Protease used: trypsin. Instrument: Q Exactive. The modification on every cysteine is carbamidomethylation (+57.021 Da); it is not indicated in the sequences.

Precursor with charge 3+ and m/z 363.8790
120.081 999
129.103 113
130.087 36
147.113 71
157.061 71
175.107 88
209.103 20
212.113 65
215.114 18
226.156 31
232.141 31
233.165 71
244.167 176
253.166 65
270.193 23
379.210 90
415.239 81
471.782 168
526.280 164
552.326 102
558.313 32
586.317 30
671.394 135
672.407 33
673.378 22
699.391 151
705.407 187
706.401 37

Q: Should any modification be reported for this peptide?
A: No, nothing to report.

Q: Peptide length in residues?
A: The peptide has 9 residues.

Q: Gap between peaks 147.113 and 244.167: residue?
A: The distance between the peaks is 97.054, which fits the residue mass of proline (P), 97.053.

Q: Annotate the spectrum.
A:
120.081  immonium F
129.103  y1-18
130.087  y1-17
147.113  y1
226.156  y2-18
233.165  a2
244.167  y2
270.193  int(LR)
415.239  y7^2
471.782  y8^2
699.391  b6

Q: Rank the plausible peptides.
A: FLRPANFPK
Confidence in the match: very strong, 99%

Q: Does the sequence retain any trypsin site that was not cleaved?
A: None were missed.

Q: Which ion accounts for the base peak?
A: mz=120.081; ion=immonium F; description=the immonium ion of phenylalanine

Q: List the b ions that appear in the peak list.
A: b6.